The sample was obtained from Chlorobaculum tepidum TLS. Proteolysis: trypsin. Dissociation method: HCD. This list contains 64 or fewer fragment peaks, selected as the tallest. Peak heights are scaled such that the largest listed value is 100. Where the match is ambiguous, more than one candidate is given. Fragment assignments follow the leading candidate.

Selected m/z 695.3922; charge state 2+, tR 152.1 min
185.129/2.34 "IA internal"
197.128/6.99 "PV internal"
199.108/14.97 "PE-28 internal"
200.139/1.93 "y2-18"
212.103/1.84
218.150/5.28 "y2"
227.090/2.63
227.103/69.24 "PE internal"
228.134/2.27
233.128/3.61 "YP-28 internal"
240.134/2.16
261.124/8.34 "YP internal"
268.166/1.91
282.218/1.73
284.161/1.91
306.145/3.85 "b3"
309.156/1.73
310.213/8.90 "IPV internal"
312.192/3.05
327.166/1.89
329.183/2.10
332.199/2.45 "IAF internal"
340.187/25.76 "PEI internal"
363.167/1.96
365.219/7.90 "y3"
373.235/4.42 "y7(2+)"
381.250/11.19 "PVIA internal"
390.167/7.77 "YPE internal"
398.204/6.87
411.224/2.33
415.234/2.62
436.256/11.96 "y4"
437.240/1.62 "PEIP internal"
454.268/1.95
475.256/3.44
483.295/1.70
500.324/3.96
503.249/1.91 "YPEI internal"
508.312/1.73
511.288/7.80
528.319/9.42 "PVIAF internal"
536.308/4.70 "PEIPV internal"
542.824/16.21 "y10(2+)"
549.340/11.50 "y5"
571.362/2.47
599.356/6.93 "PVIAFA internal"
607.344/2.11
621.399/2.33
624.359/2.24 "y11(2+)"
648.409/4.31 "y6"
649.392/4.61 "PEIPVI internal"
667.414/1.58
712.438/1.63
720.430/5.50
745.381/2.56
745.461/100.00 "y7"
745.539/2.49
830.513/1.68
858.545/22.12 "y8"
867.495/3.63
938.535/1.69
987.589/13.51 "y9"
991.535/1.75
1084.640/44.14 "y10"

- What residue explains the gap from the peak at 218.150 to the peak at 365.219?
  It works out to 147.069, which fits phenylalanine (F) (residue mass 147.068).

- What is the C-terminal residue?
  K, that is, lysine.

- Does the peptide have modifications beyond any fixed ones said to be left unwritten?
  No, none.

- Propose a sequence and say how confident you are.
  AAYPEIPVIAFAK
Assignment confidence: confident, 99%
Alternative assignments: none in contention

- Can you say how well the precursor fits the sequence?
  m/z (calc) = 695.3925; error = -0.4 ppm.

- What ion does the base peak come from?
  m/z 745.461: y7, the last 7 residues (PVIAFAK), charge 1+.

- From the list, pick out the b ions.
  b3.